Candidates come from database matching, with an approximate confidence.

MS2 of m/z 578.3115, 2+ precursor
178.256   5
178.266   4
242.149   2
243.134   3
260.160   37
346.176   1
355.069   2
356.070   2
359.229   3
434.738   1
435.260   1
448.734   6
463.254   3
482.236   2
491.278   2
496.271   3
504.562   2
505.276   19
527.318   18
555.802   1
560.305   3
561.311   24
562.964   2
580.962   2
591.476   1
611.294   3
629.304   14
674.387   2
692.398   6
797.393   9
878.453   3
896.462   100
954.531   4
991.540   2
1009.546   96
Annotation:
  260.160 y2
  359.229 y3
  527.318 y5
  674.387 y6
  482.236 b5
  629.304 b6
  797.393 b8
  896.462 b9
  448.734 b9++
  1009.546 b10
  505.276 b10++
  242.149 y2-H2O
  243.134 y2-NH3
  611.294 b6-H2O
  878.453 b9-H2O
  991.540 b10-H2O
  496.271 b10-H2O++
  346.176 int TFP
Candidate sequences:
- SGVHTFPAVLQ (99%)
Modifications: none
Calculated monoisotopic mass: 1154.6084 Da
Share of listed intensity explained: 83%
Backbone bonds with an ion: 5 of 10
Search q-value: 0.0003
Order not shown by the fragments: S1-T5, P7-A8

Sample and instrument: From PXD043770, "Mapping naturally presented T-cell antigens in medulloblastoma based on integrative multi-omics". Species: Homo sapiens. Take into account that no protease digestion was applied to these peptides. MS/MS on Orbitrap Fusion Lumos, fragmentation by CID.